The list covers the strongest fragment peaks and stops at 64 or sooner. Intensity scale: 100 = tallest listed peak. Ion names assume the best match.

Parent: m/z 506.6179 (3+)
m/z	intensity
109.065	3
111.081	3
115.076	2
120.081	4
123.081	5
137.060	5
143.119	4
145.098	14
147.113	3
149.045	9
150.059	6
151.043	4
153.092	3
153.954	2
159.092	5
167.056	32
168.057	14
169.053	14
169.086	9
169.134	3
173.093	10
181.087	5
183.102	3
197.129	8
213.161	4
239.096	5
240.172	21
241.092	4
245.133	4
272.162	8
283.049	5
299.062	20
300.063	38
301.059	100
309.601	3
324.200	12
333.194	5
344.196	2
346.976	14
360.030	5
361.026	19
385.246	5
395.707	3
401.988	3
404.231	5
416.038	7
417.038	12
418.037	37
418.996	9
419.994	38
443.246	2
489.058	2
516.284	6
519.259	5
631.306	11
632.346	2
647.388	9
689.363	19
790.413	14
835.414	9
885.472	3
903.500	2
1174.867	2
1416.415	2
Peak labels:
a2 145.098
y1 147.113
W immonium 159.092
b2 173.093
b3 272.162
y2 333.194
b4 385.246
y7++ 395.707
y3 404.231
y8-H2O++ 443.246
b5 516.284
y4 519.259
y5 632.346
y6 689.363
y7 790.413
y8 903.500
Proposed peptide: TAVLMVLTGLDAWK, 99%
Modifications: none | Theoretical neutral mass: 1516.8323 Da | Cleavages seen: 12 of 13 | Precursor neutral mass: 1516.832 Da

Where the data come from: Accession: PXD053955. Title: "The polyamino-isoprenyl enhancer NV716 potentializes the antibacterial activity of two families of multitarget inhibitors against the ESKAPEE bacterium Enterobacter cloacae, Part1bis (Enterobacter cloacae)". Sample species: Enterobacter cloacae. The sample: strain: ATCC 23355; material: cell lysate; extract: streptavidin enrichment of click-labelled proteins. The proteins were cleaved with trypsin. The instrument was Q Exactive Plus. Processing: isotope clusters collapsed and converted to charge 1; other peaks left as measured.